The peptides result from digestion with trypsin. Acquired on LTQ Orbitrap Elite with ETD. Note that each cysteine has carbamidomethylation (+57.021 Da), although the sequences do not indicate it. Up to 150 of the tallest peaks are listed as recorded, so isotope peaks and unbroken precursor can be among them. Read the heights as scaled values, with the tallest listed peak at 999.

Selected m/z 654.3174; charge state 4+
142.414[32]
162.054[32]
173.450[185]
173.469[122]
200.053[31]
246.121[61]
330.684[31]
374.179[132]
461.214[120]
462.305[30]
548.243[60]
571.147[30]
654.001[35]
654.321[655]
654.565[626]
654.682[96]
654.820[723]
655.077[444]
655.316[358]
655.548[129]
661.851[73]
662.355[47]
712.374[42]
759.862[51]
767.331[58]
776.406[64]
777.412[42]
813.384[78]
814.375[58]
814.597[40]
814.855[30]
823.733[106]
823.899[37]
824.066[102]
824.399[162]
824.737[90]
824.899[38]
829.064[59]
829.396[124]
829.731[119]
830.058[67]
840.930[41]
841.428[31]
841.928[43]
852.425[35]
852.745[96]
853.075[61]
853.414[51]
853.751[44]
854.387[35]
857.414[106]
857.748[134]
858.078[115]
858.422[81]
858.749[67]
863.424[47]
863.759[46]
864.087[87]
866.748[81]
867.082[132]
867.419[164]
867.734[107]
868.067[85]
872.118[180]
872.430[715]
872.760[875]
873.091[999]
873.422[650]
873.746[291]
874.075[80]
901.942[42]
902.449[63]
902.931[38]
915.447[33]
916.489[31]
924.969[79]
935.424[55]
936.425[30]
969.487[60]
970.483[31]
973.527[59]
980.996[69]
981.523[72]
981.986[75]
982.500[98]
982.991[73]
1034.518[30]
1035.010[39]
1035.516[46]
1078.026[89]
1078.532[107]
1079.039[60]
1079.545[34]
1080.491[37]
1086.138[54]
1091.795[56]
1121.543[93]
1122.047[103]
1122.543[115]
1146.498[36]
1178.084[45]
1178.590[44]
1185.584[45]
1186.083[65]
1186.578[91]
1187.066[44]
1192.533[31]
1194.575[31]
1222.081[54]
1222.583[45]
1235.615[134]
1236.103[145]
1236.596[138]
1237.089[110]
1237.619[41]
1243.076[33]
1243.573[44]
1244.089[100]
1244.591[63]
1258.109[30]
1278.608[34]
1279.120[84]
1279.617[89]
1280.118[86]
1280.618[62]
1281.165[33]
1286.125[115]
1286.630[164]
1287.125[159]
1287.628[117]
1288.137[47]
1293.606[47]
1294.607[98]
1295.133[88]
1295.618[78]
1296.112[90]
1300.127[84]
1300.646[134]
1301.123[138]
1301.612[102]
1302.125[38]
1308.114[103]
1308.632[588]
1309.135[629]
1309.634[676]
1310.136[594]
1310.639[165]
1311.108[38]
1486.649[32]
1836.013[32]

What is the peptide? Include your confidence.
  (+42.01)-SDSFDRAPEQTKPQRAPPSSQDK (prob. 99%)

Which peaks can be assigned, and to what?
654.321 -> p 4+, 824.399 -> z22 3+ iso2, 374.179 -> z3, 829.396 -> c22 3+ iso1, 461.214 -> z4, 829.731 -> c22 3+ iso2, 1122.543 -> c20 2+ iso2, 1078.532 -> c19 2+ iso1, 823.733 -> z22 3+, 1122.047 -> c20 2+ iso1, 824.066 -> z22 3+ iso1, 1121.543 -> c20 2+, 1186.578 -> c21 2+ iso2, 824.737 -> z22 3+ iso3, 1078.026 -> c19 2+, 924.969 -> z17 2+, 813.384 -> z8, 661.851 -> z12 2+, 830.058 -> c22 3+ iso3, 1186.083 -> c21 2+ iso1, 776.406 -> z14 2+, 902.449 -> c15 2+ iso1, 246.121 -> z2, 548.243 -> z5, 969.487 -> z9, 1079.039 -> c19 2+ iso2, 829.064 -> c22 3+, 767.331 -> c6, 935.424 -> c8, 759.862 -> c13 2+, 662.355 -> z12 2+ iso1, 1185.584 -> c21 2+, 1243.573 -> c22 2+ iso1, 841.928 -> z15 2+ iso2, 901.942 -> c15 2+, 712.374 -> z13 2+, 840.930 -> z15 2+, 823.899 -> c14 2+, 1079.545 -> c19 2+ iso3, 1243.076 -> c22 2+, 841.428 -> z15 2+ iso1, 1194.575 -> z11, 970.483 -> z9 iso1, 1192.533 -> c10, 1034.518 -> c18 2+, 936.425 -> c8 iso1

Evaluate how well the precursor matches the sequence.
Theoretical m/z 654.3178; mass error -0.5 ppm.

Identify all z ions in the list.
z2, z3, z4, z5, z8, z9, z11, z12, z13, z14, z15, z17 and z22.

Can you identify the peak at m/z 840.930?
The ion z15 2+ gives the peak at m/z 840.930; it corresponds to the last 15 residues (EQTKPQRAPPSSQDK), charge 2+.